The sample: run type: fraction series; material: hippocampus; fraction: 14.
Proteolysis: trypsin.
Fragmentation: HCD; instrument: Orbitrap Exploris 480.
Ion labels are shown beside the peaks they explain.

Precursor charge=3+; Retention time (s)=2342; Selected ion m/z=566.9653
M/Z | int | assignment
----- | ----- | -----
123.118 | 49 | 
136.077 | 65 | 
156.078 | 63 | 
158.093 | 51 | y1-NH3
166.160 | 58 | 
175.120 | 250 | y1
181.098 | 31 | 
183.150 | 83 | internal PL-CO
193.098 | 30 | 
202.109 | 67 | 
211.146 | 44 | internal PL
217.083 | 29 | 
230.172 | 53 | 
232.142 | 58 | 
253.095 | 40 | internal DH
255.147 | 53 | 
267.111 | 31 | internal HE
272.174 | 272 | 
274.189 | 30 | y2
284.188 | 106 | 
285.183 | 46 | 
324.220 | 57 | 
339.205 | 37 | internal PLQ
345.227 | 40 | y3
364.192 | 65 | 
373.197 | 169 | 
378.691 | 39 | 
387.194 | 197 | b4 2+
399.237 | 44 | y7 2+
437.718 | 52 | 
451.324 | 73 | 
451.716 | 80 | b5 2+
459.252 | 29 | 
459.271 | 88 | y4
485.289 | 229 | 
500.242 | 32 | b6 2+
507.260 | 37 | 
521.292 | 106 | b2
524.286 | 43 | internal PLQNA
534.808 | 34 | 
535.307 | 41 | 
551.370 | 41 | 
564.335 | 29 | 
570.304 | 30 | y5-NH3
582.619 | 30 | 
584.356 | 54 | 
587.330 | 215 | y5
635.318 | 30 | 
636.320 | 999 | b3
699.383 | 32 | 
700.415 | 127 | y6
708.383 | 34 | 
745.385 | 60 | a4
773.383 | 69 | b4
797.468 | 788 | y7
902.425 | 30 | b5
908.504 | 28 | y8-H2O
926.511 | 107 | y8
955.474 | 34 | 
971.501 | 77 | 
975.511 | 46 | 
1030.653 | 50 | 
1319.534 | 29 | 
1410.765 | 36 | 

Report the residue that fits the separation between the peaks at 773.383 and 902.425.
The match is glutamate (E): gap 129.042, residue mass 129.043.

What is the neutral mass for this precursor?
1697.874 Da = 3 × (m/z − 1.00728).

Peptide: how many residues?
It has 12 residues.

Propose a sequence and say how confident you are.
(+304.21)-TDDHEPLQNAVR (0.99)